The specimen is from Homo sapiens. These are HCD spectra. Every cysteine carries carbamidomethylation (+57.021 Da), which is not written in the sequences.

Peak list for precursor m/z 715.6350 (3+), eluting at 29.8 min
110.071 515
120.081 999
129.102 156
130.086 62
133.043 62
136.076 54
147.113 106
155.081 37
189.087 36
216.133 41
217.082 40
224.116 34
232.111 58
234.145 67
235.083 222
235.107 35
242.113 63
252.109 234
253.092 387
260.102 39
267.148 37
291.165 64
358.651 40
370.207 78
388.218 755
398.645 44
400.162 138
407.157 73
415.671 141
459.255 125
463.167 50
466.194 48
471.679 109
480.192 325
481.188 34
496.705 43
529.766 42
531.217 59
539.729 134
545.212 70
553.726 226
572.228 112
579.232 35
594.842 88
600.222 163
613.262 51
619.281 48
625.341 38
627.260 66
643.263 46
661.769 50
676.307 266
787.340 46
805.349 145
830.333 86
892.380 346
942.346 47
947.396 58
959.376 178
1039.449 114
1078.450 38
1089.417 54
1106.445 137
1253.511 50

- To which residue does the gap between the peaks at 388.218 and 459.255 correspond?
  Delta = 71.037; match: alanine (A) (residue mass 71.037).

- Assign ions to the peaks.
  147.113: y1 +K, 234.145: y2 +S, 291.165: y3 +G, 388.218: y4 +P, 459.255: y5 +A, 619.281: y6 +C, 676.307: y7 +G, 805.349: y8 +E, 892.380: y9 +S, 1039.449: y10 +F, 947.396: y16^2, 252.109: b2 +NH, 830.333: b6, 415.671: b6^2, 959.376: b7 +E, 480.192: b7^2, 1106.445: b8 +F, 553.726: b8^2, 1253.511: b9 +F, 627.260: b9^2, 129.102: y1-H2O, 130.086: y1-NH3, 216.133: y2-H2O, 370.207: y4-H2O, 787.340: y8-H2O, 235.083: b2-NH3, 407.157: b6-NH3^2, 942.346: b7-NH3, 471.679: b7-NH3^2, 1089.417: b8-NH3, 545.212: b8-NH3^2, 661.769: b10-H2O^2, 224.116: a2, 1078.450: a8, 155.081: int PG, 189.087: int SE-CO, 217.082: int SE, 235.107: int FS, 242.113: int PGS, 579.232: int CRFD, 110.071: immonium H, 120.081: immonium F, 133.043: immonium C(cam)

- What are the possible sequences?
  1. NHCRFDEFFSEGCAPGSK (0.99)

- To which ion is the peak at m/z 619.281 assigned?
  m/z 619.281: y6, the last 6 residues (CAPGSK), charge 1+.